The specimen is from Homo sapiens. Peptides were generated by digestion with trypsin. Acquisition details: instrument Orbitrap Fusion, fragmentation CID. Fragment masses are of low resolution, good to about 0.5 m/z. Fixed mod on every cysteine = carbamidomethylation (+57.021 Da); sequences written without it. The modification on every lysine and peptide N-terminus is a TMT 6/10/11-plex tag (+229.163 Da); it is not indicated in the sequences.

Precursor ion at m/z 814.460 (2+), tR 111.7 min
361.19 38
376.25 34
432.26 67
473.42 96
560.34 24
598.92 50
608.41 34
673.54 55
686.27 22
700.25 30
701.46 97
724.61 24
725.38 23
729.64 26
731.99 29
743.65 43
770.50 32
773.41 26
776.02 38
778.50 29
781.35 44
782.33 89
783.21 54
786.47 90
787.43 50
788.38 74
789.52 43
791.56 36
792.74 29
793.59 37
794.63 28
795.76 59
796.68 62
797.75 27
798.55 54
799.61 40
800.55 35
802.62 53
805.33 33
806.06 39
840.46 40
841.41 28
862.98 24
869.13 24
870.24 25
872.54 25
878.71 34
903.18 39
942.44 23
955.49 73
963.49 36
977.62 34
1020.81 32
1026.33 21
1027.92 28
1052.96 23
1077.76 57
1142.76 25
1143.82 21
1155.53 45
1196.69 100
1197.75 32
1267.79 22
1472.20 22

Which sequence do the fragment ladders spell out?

With m/z 814.460 and charge 2+, the precursor has a neutral mass of 1626.905 Da.

Beginning at water plus a proton (19.018), read the y ions from the C-terminus:
y1 376.25: +357.23 = K(+229.16)
y2 473.42: +97.17 = P
y3 560.34: +86.92 = S
y4 673.54: +113.20 = L/I
y5 788.38: +114.84 = D
y ion 1196.69: +408.31 = a stretch that the mass alone does not identify
y ion 1267.79: +71.10 = A
Taking the last y ion from MH+ leaves 360.12 = M with the terminal +229.16

The b-ion series, read from the N-terminus, with a start of 1.007 (one proton):
b1 361.19: +360.18 = M with the terminal +229.16
b2 432.26: +71.07 = A
b ion 840.46: +408.20 = a stretch that the mass alone does not identify
b ion 955.49: +115.03 = D
b ion 1155.53: +200.04 = tentatively A + E, or L/I + S, or T + V, order unknown
Delta (MH+ - H2O - last b): 454.37 = tentatively K(+229.16) + P, order unknown

Sequence with mass gaps: MA(408.20 Da)DLSPK. L = Leu or Ile.

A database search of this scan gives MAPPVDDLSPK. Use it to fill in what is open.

Gap 408.20 -> PPVD (408.201)
Total: 1626.906 Da calculated, 1626.905 Da from the precursor.

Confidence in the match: 99%
Peak labels: 376.25: y1, 473.42: y2, 560.34: y3, 673.54: y4, 788.38: y5, 1196.69: y9, 598.92: y9(2+), 1267.79: y10, 361.19: b1, 432.26: b2, 840.46: b6, 955.49: b7, 1155.53: b9, 608.41: b4-18, 805.33: prec-18(2+), 789.52: y5+i, 841.41: b6+i, 1197.75: y9+i